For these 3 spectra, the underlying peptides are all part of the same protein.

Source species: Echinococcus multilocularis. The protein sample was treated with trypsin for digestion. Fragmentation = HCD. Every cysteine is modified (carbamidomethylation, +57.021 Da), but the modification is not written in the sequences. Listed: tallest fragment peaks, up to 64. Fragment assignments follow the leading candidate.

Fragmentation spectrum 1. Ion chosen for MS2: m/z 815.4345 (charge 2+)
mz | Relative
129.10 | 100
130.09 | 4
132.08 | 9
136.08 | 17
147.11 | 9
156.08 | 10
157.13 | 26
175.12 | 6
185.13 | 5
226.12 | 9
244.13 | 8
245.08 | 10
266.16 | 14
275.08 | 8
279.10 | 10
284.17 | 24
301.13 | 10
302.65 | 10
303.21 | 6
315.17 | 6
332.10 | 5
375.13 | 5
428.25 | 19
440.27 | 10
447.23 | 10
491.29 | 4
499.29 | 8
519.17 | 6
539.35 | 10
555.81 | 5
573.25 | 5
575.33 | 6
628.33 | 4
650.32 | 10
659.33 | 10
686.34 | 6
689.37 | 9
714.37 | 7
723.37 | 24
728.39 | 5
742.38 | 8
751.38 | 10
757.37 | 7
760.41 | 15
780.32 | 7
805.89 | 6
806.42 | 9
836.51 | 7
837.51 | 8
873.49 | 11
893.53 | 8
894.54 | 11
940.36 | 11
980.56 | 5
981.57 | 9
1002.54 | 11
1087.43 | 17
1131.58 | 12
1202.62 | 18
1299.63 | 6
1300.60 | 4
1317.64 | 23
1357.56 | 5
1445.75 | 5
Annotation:
* 147.11 = y1 +K
* 284.17 = y2 +H
* 447.23 = y3 +Y
* 575.33 = y4 +K
* 689.37 = y5 +N
* 760.41 = y6 +A
* 873.49 = y7 +L
* 1002.54 = y8 +E
* 1131.58 = y9 +E
* 1202.62 = y10 +A
* 1317.64 = y11 +D
* 659.33 = y11^2
* 1445.75 = y12 +K
* 723.37 = y12^2
* 185.13 = b2 +AI
* 428.25 = b4 +KD
* 499.29 = b5 +A
* 628.33 = b6 +E
* 757.37 = b7 +E
* 742.38 = b13^2
* 129.10 = y1-H2O
* 130.09 = y1-NH3
* 266.16 = y2-H2O
* 1299.63 = y11-H2O
* 650.32 = y11-H2O^2
* 714.37 = y12-H2O^2
* 157.13 = a2
* 806.42 = parent-H2O^2
* 244.13 = KD internal
* 301.13 = YH internal
* 315.17 = KDA internal
* 136.08 = imm. Y
Best candidate: AIKDAEELANKYHK
Reliability: high
Apparently also in the isolation window: NCGNVFCGECTTGR [z=2] - y1 175.12, b2 275.08, b3 332.10, y8 940.36, y9 1087.43, y12 1357.56

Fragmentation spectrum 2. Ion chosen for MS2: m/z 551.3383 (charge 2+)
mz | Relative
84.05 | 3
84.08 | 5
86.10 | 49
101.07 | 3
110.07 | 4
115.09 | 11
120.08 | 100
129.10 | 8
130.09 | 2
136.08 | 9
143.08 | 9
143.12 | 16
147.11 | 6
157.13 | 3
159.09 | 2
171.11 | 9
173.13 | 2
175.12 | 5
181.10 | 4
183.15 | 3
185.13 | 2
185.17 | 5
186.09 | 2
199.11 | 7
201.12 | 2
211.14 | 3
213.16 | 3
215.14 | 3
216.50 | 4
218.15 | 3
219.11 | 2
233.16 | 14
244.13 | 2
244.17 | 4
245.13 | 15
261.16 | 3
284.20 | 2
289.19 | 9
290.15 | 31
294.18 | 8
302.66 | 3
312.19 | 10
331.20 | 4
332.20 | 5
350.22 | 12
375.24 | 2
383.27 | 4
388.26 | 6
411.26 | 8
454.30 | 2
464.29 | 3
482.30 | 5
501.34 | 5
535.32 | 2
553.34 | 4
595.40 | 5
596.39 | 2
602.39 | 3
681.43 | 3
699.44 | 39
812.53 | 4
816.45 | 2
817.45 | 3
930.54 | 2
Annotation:
* 147.11 = y1 +K
* 218.15 = y2 +A
* 289.19 = y3 +A
* 388.26 = y4 +V
* 501.34 = y5 +L
* 602.39 = y6 +T
* 699.44 = y7 +P
* 350.22 = y7^2
* 812.53 = y8 +L
* 143.08 = b2 +AA
* 290.15 = b3 +F
* 129.10 = y1-H2O
* 130.09 = y1-NH3
* 201.12 = y2-NH3
* 681.43 = y7-H2O
* 115.09 = a2
* 143.12 = VA-CO internal
* 171.11 = VA internal
* 181.10 = PT-H2O internal
* 183.15 = LP-CO internal
* 185.17 = LV-CO internal
* 199.11 = PT internal
* 211.14 = LP internal
* 213.16 = LV internal
* 215.14 = TL internal
* 219.11 = AF internal
* 233.16 = FL-CO internal
* 261.16 = FL internal
* 284.20 = LVA internal
* 294.18 = LPT-H2O internal
* 312.19 = LPT internal
* 411.26 = PTLV internal
* 482.30 = PTLVA internal
* 553.34 = PTLVAA internal
* 84.08 = imm. K-NH3
* 86.10 = imm. L/I
* 120.08 = imm. F
Best candidate: AAFLPTLVAAK
Reliability: high

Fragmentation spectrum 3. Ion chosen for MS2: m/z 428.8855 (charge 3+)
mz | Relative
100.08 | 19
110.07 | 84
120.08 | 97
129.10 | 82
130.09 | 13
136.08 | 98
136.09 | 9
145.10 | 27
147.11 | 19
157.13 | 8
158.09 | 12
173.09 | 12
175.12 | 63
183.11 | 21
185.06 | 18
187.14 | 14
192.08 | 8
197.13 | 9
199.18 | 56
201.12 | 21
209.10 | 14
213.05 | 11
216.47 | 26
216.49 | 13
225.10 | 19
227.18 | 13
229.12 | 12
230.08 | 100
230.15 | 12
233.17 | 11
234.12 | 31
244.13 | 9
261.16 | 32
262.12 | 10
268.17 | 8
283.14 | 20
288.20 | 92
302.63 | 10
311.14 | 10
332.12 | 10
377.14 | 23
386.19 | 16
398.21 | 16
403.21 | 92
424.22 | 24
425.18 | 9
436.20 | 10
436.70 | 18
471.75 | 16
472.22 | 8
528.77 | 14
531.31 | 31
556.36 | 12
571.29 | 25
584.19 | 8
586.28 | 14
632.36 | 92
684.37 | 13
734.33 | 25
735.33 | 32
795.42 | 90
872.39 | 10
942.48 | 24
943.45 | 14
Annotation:
* 175.12 = y1 +R
* 403.21 = y3 +PM
* 531.31 = y4 +K
* 632.36 = y5 +T
* 795.42 = y6 +Y
* 398.21 = y6^2
* 942.48 = y7 +F
* 471.75 = y7^2
* 528.77 = y8^2 +N
* 586.28 = y9^2 +D
* 229.12 = b2 +ID
* 158.09 = y1-NH3
* 386.19 = y3-NH3
* 472.22 = b4-H2O
* 201.12 = a2
* 377.14 = DNF internal
* 425.18 = NFY internal
* 120.08 = imm. F
* 136.08 = imm. Y
Best candidate: IDNFYTKPMR
Reliability: high

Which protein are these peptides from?
ATP synthase subunit b (EmuJ_001151500, A0A068YNW8).

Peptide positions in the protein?
AIKDAEELANKYHK (53-66), IDNFYTKPMR (182-191), AAFLPTLVAAK (211-221).

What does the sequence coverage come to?
The coverage comes to 35 of 307 residues, or 11%.